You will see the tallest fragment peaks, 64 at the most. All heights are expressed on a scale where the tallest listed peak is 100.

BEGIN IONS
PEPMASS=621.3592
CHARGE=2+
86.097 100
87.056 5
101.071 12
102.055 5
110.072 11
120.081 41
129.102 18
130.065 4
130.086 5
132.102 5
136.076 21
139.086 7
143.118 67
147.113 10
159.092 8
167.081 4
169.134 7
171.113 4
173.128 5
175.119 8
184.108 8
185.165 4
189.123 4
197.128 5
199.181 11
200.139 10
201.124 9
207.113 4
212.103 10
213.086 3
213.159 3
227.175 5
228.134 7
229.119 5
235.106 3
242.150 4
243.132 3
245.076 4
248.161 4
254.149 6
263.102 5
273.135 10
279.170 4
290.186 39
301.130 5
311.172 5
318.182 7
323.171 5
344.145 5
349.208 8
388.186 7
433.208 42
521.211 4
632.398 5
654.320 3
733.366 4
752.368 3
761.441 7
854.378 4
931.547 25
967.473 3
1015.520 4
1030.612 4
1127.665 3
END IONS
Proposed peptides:
1. [Carbamidomethyl]-GPVGLEGLLTTK, probability 0.90
PTMs: carbamidomethylation on the N-terminus | Molecular formula: C55H96N14O18 | Bond coverage: 8 of 11 | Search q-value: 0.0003 | Taxon: Mus musculus | Residues whose order the peaks leave open: G4-L5, G7-L9
Peaks accounted for:
mz,ion
86.097,imm. L/I
87.056,a1
102.055,imm. E
129.102,y1-H2O
130.086,y1-NH3
147.113,y1
184.108,a2
212.103,b2
248.161,y2
254.149,internal PVG
311.172,b3
349.208,y3
632.398,y6
761.441,y7
931.547,y9
1030.612,y10
1127.665,y11

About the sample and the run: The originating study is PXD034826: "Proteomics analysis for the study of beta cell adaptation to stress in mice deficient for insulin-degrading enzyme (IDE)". Sample: Mus musculus. Experimental condition: strain: NOD; material: pancreatic islets. Digestion: trypsin. Spectra were acquired on timsTOF. These are deconvoluted peaks, so an ion of higher charge, the precursor included, can appear at its 1+ m/z.